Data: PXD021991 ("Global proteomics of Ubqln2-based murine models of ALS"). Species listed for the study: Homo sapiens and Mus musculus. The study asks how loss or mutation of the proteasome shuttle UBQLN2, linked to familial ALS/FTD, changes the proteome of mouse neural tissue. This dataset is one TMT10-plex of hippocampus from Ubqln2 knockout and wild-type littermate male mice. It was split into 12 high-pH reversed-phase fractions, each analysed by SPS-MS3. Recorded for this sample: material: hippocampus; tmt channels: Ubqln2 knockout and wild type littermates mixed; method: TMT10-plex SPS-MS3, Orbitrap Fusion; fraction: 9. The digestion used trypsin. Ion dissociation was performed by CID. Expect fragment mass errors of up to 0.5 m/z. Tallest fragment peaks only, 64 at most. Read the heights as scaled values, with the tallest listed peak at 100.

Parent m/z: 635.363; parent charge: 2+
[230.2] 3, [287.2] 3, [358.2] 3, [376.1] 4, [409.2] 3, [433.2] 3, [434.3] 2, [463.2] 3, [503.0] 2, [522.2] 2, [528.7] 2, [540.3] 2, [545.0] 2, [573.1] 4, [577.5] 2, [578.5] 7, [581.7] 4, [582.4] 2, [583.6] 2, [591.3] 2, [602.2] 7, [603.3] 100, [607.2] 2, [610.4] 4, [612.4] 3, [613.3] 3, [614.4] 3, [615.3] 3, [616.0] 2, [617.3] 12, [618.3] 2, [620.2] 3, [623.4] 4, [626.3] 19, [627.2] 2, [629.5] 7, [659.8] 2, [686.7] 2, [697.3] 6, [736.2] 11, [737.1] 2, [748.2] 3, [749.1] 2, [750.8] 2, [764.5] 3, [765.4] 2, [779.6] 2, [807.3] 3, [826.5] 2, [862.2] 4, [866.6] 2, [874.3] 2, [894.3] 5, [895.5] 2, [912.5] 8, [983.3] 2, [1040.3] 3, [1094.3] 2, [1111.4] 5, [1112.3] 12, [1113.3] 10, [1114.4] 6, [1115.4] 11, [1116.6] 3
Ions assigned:
- 376.1: y1 +K[TMT6plex]
- 463.2: y2 +S
- 610.4: y3 +F
- 697.3: y4 +S
- 912.5: y6 +SQ
- 287.2: b1 +[TMT6plex]-G
- 573.1: b4 +ASQ
- 626.3: prec-H2O²⁺
Call: [TMT6plex]-GASQSFSK[TMT6plex]
Probability: 90%
Modified residues: a TMT 6/10/11-plex tag on the N-terminus and a TMT 6/10/11-plex tag on K8; Chemical formula: C50[13C]8H94N12[15N]2O17; Share of listed intensity explained: 14%; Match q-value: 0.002; Measured neutral mass: 1268.711 Da